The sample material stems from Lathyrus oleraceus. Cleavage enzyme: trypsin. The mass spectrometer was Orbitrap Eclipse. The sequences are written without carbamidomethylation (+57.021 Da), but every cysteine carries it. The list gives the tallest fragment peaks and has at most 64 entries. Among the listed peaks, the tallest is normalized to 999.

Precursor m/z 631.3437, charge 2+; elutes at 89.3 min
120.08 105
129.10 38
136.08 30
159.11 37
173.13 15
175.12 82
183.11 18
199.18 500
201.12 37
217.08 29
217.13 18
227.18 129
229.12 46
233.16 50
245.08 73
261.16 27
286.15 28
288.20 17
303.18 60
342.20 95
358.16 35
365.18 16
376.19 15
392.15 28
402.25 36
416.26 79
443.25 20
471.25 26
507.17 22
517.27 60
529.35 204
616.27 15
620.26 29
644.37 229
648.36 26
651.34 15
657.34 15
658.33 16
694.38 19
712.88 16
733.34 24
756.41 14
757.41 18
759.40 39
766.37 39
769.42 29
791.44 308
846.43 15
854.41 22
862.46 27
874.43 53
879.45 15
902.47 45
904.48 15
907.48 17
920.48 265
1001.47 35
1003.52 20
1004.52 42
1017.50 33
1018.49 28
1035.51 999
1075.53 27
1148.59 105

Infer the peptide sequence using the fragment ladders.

Neutral mass 1260.673 Da (precursor m/z 631.3437, 2+).

y ladder, starting at 19.018 for water plus a proton, read from the C-terminus:
y1 175.12: +156.10 = R
y2 303.18: +128.06 = Q
y3 416.26: +113.08 = L/I
y4 529.35: +113.09 = L/I
y5 644.37: +115.02 = D
y6 791.44: +147.07 = F
y7 920.48: +129.04 = E
y8 1035.51: +115.03 = D
y9 1148.59: +113.08 = L/I
Last y ion to MH+: 113.09 = L/I

b series, N-terminal end first, starting from the mass of a proton (1.007):
b2 227.18: +226.17 = a gap consistent with L/I + L/I
b3 342.20: +115.02 = D
b4 471.25: +129.05 = E
b6 733.34: +262.09 = a gap that fits D + F, or M + M (order open)
b7 846.43: +113.09 = L/I
What is left from the last b ion to MH+ less water: 397.24 = an unread stretch

matched_peptide = LLDEFDLLQR; calculated_mass = 1260.671 Da. The mass differences alone cannot distinguish L from I.

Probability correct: 99%
Marked peaks: immonium F 120.08, y1 175.12, a2 199.18, internal LD-CO 201.12, internal DE-CO 217.08, b2 227.18, internal LD 229.12, internal DE 245.08, y2-NH3 286.15, y2 303.18, b3 342.20, internal LDE 358.16, internal FDL 376.19, internal DEF 392.15, y3 416.26, a4 443.25, b4 471.25, internal DEFD 507.17, y4 529.35, y5 644.37, b6 733.34, y6 791.44, b7 846.43, y7-H2O 902.47, y7 920.48, y8-H2O 1017.50, y8-NH3 1018.49, y8 1035.51, y9 1148.59
Further peaks fit a co-eluting peptide: SKAPCIVFIDEIDAVGR [z=3] - y4 402.25, y5 517.27, b6 657.34, b7 756.41, y7 759.40, y8 874.43